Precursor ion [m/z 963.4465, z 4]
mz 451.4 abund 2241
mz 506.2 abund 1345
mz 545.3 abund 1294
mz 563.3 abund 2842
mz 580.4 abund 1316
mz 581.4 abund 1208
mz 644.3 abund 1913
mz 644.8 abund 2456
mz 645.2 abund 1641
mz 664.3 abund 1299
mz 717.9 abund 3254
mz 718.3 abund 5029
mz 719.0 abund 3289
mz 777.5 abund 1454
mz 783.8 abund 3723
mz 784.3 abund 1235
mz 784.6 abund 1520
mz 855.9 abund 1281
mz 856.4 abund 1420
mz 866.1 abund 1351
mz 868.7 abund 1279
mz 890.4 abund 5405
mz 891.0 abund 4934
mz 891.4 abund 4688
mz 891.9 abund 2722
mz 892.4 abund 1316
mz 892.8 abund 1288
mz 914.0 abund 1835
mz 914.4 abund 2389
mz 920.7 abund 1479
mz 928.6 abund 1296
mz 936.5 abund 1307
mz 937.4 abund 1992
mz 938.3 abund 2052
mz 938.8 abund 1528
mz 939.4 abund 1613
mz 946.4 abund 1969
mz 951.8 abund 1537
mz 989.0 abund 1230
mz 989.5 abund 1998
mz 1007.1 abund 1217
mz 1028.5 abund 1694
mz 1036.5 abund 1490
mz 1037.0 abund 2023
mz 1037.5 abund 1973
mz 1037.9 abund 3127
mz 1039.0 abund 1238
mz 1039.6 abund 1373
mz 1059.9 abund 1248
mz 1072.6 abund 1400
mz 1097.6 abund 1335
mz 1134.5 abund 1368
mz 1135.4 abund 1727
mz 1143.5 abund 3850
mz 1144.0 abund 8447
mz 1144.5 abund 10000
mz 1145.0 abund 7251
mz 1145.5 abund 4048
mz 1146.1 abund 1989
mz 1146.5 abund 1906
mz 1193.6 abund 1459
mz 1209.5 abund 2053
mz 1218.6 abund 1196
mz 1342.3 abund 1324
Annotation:
ion	m/z
y4	506.2
y5-H2O	545.3
y5	563.3
y6-H2O	644.3
b4	664.3
b5	777.5
y17²⁺ or b6	890.4
y9	937.4
b17²⁺	1036.5
y19²⁺	1037.9
y21²⁺	1143.5
y22²⁺	1209.5
y12-H2O	1218.6
Interpretation: [+304.2071]-AGC[+57.0215]ALLGGETAEMPDMYPPGEYDLAGFAVGAMER, probability 90%
Monoisotopic mass: 3849.7683 Da; Precursor mass error: -3.0 ppm; Intensity explained: 20%; Protein match: Trifunctional purine biosynthetic protein adenosine-3 (GART, P22102); Taxon: Homo sapiens; Measured neutral mass: 3849.757 Da; Residues the ladder does not order: A1-A4, L6-E12, P14-D15, M16-Y17, P18-A25, G26-V29, A31-R34

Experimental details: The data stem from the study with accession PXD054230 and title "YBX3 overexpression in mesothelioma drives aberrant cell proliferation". Origin (species): Homo sapiens. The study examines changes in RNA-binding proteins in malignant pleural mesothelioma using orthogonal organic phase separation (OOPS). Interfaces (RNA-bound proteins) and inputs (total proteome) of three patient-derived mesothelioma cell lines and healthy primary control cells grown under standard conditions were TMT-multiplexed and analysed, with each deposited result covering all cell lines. Recorded for this sample: material: cultured cells; mixed conditions: mesothelioma patient-derived cell lines 7T, 8T, 13T and healthy primary control cells. Digestion enzyme: trypsin. The spectra come from Orbitrap Fusion Lumos, and fragmentation was by CID. The fragment scans are low resolution (about ±0.5 m/z).